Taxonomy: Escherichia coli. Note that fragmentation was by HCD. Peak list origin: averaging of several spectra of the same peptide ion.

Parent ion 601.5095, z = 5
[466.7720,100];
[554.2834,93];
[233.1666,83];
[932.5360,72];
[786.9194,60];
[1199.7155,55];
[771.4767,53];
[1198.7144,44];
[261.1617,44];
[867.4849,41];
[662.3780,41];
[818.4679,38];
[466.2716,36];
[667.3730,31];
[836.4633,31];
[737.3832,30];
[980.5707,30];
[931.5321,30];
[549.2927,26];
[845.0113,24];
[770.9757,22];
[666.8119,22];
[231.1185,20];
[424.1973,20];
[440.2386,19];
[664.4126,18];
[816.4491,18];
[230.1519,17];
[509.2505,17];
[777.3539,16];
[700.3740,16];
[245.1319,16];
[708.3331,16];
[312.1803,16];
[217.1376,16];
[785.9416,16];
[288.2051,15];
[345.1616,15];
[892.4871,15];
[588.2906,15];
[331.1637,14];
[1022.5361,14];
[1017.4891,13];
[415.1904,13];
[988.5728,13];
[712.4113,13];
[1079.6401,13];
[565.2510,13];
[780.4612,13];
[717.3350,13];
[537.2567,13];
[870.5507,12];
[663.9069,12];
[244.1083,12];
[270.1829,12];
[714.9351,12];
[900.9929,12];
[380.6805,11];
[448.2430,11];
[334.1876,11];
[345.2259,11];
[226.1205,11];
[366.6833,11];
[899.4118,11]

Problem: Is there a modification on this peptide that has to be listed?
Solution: No, none.

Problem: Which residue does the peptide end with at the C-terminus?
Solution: R = arginine.

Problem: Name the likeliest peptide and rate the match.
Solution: AGQAHSHASLGWETFTDKVISLINQHR
Confidence: almost certain, 99%

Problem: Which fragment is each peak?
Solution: y2 at 312.1803; y3 at 440.2386; y4 at 554.2834; y5 at 667.3730; y5(2+) at 334.1876; y7 at 867.4849; y8 at 980.5707; y9 at 1079.6401; y12(2+) at 712.4113; y13(2+) at 785.9416; y14(2+) at 836.4633; y15(2+) at 900.9929; y17(2+) at 1022.5361; b7(2+) at 345.1616; b8(2+) at 380.6805; b9(2+) at 424.1973; b11 at 1017.4891; b11(2+) at 509.2505; b13(2+) at 666.8119; b14(2+) at 717.3350; y4-17 at 537.2567; b9-18(2+) at 415.1904; b14-18(2+) at 708.3331